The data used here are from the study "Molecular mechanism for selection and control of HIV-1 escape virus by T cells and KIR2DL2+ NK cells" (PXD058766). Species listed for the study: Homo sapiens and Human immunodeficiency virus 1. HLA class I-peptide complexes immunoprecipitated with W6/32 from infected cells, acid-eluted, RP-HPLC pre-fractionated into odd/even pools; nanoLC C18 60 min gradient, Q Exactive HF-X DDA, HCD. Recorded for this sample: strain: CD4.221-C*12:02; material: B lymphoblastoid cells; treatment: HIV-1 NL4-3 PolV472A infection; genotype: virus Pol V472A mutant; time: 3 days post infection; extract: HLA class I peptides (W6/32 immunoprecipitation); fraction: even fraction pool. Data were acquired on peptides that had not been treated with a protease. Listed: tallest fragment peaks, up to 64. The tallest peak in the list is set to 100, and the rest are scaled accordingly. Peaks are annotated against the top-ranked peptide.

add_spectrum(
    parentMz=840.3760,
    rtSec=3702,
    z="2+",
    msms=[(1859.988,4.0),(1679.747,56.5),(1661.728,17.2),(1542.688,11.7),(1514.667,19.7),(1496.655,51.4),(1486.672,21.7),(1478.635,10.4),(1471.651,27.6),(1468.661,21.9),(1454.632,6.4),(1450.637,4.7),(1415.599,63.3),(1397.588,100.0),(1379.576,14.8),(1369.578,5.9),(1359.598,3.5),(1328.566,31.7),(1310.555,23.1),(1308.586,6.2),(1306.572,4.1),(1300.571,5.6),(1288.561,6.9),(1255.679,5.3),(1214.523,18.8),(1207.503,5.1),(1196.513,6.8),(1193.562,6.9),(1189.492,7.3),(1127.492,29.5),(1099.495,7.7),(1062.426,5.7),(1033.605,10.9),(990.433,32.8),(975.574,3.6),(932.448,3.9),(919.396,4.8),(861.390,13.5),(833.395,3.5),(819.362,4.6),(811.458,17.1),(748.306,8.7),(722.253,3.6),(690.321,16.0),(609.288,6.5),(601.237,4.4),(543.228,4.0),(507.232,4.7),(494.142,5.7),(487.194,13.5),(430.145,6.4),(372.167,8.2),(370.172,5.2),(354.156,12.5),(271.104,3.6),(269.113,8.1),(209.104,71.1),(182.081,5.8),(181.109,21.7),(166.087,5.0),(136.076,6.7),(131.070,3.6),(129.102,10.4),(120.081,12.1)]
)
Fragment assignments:
166.087 → y1 +F
690.321 → y6
819.362 → y7 +E
932.448 → y8 +L
1193.562 → y10 +NF
1308.586 → y11 +D
1471.651 → y12 +Y
1542.688 → y13 +A
209.104 → b2 +HA
372.167 → b3 +Y
487.194 → b4 +D
601.237 → b5 +N
748.306 → b6 +F
861.390 → b7 +L
990.433 → b8 +E
1127.492 → b9 +H
1214.523 → b10 +S
1328.566 → b11 +N
1415.599 → b12 +S
1514.667 → b13 +V
1454.632 → y12-NH3
354.156 → b3-H2O
1196.513 → b10-H2O
1310.555 → b11-H2O
1397.588 → b12-H2O
1496.655 → b13-H2O
181.109 → a2
833.395 → a7
1099.495 → a9
1300.571 → a11
1486.672 → a13
1679.747 → p
120.081 → F immonium
136.076 → Y immonium
First choice: HAYDNFLEHSNSVF
Estimated probability: 0.99
Chemical formula: C76H102N20O24 | Mass error: -0.1 ppm | Cleavages seen: 13 of 13